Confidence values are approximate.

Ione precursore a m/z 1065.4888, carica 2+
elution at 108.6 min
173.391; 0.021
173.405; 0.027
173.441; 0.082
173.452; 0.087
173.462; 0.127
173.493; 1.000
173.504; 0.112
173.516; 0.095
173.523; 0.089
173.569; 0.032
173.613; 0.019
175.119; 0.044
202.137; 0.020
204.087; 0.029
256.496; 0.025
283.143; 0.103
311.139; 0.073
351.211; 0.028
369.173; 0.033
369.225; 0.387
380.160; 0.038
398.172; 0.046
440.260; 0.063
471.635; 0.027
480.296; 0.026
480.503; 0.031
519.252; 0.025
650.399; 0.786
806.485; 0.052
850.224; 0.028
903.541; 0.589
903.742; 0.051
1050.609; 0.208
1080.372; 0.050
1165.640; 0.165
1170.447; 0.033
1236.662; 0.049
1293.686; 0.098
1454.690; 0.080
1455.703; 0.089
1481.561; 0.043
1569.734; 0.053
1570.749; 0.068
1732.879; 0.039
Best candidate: YFSYDC(cm)GADFPGVPLAPPR (prob. 0.99)
Elemental formula: C99H136N22O29S | Calculated monoisotopic mass: 2128.9564 Da | Share of listed intensity explained: 59% | Measured neutral mass: 2128.963 Da | Order taken from the database: Y1-F2, G12-V13, P14-L15
Marked peaks: y1 +R 175.12; y3 +PP 369.23; y4 +A 440.26; y6 +PL 650.40; y8 +GV 806.49; y9 +P 903.54; y10 +F 1050.61; y11 +D 1165.64; y12 +A 1236.66; y13 +G 1293.69; y14 +C(cm) 1454.69; y15 +D 1569.73; b2 +YF 311.14; b3 +S 398.17; b9 1080.37; y3-H2O 351.21; b3-H2O 380.16; a2 283.14; y14+i 1455.70; y15+i 1570.75

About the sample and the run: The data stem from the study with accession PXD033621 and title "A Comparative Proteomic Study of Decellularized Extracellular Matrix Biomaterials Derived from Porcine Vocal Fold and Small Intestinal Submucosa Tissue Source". Species: Sus scrofa. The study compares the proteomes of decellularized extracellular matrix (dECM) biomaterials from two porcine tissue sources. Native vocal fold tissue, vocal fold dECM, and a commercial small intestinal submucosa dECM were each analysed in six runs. Recorded for this sample: material: vocal fold; treatment: decellularized. enzyme=trypsin. Instrument of acquisition: Orbitrap Fusion.